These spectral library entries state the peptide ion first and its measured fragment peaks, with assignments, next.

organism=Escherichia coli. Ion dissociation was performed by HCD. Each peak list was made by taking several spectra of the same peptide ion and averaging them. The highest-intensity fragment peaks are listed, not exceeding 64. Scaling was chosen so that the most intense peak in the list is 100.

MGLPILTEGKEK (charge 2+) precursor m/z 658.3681
104.054/13 = M immonium
110.072/22
120.082/13
129.067/9
129.103/99 = y1-H2O
130.087/8 = y1-NH3
136.077/30
143.119/7
147.114/16 = y1
157.135/16
169.062/17
169.135/14
171.114/8
173.130/15
175.120/19
183.151/51
185.130/8
185.166/23
186.089/36
187.146/10
189.071/59 = b2
197.130/15
199.182/8
200.141/43
201.125/12
207.114/8
213.161/14
215.141/16
216.100/14
228.136/29
235.119/7
244.131/19
278.152/8
285.158/7
302.156/24 = b3
311.174/37
314.174/9
329.184/53
330.169/8
412.222/8
414.275/20
418.207/9
442.270/12
444.211/12 = int EGKE
461.276/12 = y4
498.793/8 = y9-H2O 2+
507.799/100 = y9 2+
527.250/9
533.234/9
545.257/10
559.300/14
564.342/7 = y10 2+
590.320/10 = y5
640.344/9
641.336/12
661.338/8
691.367/32 = y6
748.363/18
804.452/59 = y7
821.431/7
861.450/15
868.482/7
917.537/18 = y8
1014.590/84 = y9
ID confidence: almost certain

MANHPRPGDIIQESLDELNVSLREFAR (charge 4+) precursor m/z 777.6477
215.141/50
228.136/15 = int LN
229.156/9
230.115/18
233.166/11
244.131/11
272.174/19
280.168/10
360.196/12
404.254/21
426.194/29 = a4
454.189/18 = b4
488.728/37 = b9 2+
523.266/10 = int PRPGD
545.271/27 = b10 2+
600.378/63
601.813/21 = b11 2+
602.843/14 = y10 2+
629.994/9
665.842/22 = b12 2+
667.370/33 = y11 2+
671.415/76
707.346/9 = b6
714.369/19
724.884/37 = y12 2+
727.386/10
730.362/21 = b13 2+
735.343/9
746.380/13
763.383/20
770.486/86
771.711/39
773.399/24 = precursor-NH3 4+
773.645/24 = precursor-NH3 4+ isotope
773.895/26 = precursor-NH3 4+ 2nd isotope
774.386/15
781.433/27 = y13 2+
824.943/56 = y14 2+
843.431/16
861.448/20
879.797/12
881.454/9
883.570/42
885.479/88 = y23 3+
889.464/57 = y15 2+
931.165/17 = y24 3+
942.494/15
944.487/11 = y16-H2O 2+
944.983/32 = y16-NH3 2+
953.495/53 = y16 2+
957.503/11
960.515/19
969.177/15 = y25 3+
969.508/31 = y25 3+ isotope
976.450/15 = b9
993.200/13
1010.034/12 = y17 2+
1066.573/17 = y18 2+
1089.535/21 = b10
1121.453/54
1201.632/14
1202.622/20 = b11
1268.522/39
1355.555/100
ID confidence: almost certain

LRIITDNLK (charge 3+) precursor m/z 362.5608
120.081/15
129.102/37 = y1-H2O
130.086/19 = y1-NH3
134.993/12
136.076/9
147.113/37 = y1
175.119/16
197.128/20
199.180/26 = int II-CO
200.139/11
217.082/10 = int TD
227.176/9 = int II
230.077/22 = int DN
234.687/100
253.166/56 = b2-NH3
260.198/20 = y2
270.193/97 = b2
303.441/32
331.125/27 = int TDN
355.282/59 = a3
356.557/12 = precursor-H2O 3+
374.240/26 = y3
383.277/96 = b3
400.304/13
416.215/8
468.366/19 = a4
489.267/53 = y4
496.361/39 = b4
499.324/24
546.298/14
557.376/14
572.305/11 = y5-H2O
590.314/96 = y5
ID confidence: almost certain

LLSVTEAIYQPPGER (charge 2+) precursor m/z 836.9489
120.081/34
129.102/55
136.061/78
136.075/54 = Y immonium
141.102/17
143.118/21
147.113/27
152.057/52
158.092/24 = y1-NH3
159.112/20
169.097/32
171.113/25
171.149/20
175.119/81 = y1
187.107/65
199.108/31
199.143/24
199.180/52 = a2
201.087/20
204.133/34
213.087/20
215.139/17
226.118/25
227.102/41
227.175/35 = b2
259.074/18
262.151/99
284.124/26 = int PGE
296.195/45 = b3-H2O
301.187/17
302.134/23 = int TEA
312.048/20
314.171/21 = int EAI
315.166/19
318.176/25
330.060/22
333.177/21
341.145/76
369.139/43
392.181/34
440.213/35
468.208/23
470.225/20
495.256/19
505.217/34
524.246/19
538.262/21 = y5-NH3
555.289/100 = y5
691.305/45
802.335/18
804.917/32
846.408/49 = y7
882.356/53
959.484/22 = y8
977.435/54
990.513/19
995.437/27
1026.026/31
1030.534/35 = y9
1090.518/48
1159.569/26 = y10
1189.576/30
1260.616/37 = y11
1288.646/27
ID confidence: almost certain